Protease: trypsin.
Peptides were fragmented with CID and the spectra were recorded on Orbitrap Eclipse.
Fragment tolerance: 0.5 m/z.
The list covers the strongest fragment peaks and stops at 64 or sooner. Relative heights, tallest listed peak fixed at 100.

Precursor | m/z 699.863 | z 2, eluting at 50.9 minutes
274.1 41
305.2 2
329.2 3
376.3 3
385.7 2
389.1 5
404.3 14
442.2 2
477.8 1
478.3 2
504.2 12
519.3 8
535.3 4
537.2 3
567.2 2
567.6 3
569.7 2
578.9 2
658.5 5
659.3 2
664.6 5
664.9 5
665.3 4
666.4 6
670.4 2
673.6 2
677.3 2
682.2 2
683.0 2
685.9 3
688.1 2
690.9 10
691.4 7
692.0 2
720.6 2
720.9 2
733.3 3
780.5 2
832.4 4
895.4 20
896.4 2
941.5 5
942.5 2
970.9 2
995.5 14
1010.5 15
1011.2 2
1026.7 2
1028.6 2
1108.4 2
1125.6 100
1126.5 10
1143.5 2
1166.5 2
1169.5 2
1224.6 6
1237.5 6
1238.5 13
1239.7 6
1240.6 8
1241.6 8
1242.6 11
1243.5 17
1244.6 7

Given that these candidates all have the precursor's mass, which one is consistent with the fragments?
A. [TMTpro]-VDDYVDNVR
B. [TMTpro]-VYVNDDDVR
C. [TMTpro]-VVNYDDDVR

B; [TMTpro]-VYVNDDDVR. The counts of b and y ions that match are 8 for A, 14 for B and 11 for C.

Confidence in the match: 99%
Peak labels: 1125.6: b(7), 274.1: y(2), 895.4: b(5), 1010.5: b(6), 404.3: b(1), 995.5: y(8), 504.2: y(4), 690.9: p-H2O^2+, 1126.5: b(7) M+1, 1224.6: b(8), 666.4: b(3), 389.1: y(3), 832.4: y(7), 376.3: a(1), 733.3: y(6), 567.2: b(2), 780.5: b(4), 896.4: b(5) M+1